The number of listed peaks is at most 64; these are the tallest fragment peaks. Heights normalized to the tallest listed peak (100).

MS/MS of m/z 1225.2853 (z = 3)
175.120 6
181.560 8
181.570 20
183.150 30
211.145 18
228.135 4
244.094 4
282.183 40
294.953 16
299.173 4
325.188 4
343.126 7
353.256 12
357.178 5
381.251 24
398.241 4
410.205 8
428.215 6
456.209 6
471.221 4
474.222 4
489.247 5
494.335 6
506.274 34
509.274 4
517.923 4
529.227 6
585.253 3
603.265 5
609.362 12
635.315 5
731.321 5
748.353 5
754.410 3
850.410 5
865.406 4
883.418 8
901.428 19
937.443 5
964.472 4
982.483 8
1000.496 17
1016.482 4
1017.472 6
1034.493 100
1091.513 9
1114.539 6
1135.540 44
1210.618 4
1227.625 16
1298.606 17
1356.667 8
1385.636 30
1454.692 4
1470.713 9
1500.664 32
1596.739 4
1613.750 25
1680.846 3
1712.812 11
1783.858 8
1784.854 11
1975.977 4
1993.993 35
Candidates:
1) NGSTLEQK(carb)VNLENPIPIAVLDSYTPSTNEPYAR [strong]
Modified residues: carbamylation on K8
Chemical formula: C160H253N43O56
Monoisotopic mass: 3672.8271 Da
Cleavages seen: 20 of 32
Protein: Fatty acid synthase subunit beta (FAS1, P07149)
Protein positions: 1523-1555
Explained peaks: {"y1": 175.120, "int(PI-CO)": 183.150, "int(PI)": 211.145, "int(NL)": 228.135, "int(EN)": 244.094, "int(PIA)": 282.183, "int(NPI)": 325.188, "b4-NH3": 343.126, "int(NLE)": 357.178, "int(PIAV)": 381.251, "b5-NH3": 456.209, "int(NLEN)": 471.221, "y4-NH3": 489.247, "int(PIAVL)": 494.335, "y4": 506.274, "int(PSTNE)": 529.227, "b6-NH3": 585.253, "int(PIAVLD)": 609.362, "y5": 635.315, "y7": 850.410, "b8-H2O": 883.418, "b8": 901.428, "y8": 937.443, "b9": 1000.496, "y9-H2O": 1016.482, "y9-NH3": 1017.472, "y9": 1034.493, "b10": 1114.539, "y10": 1135.540, "b11-NH3": 1210.618, "b11": 1227.625, "y11": 1298.606, "b12": 1356.667, "y12": 1385.636, "b13": 1470.713, "y13": 1500.664, "y14-NH3": 1596.739, "y14": 1613.750, "b15": 1680.846, "y15": 1712.812, "y16": 1783.858, "y16 isotope": 1784.854, "y18-H2O": 1975.977, "y18": 1993.993}

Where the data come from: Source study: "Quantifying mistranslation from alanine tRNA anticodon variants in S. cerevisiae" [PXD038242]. The biological material was derived from Saccharomyces cerevisiae. Conditions of this sample: material: cells; medium: medium lacking leucine and uracil. Digestion was done with trypsin. The fragmentation method was HCD, and the measurements were made on Orbitrap Eclipse.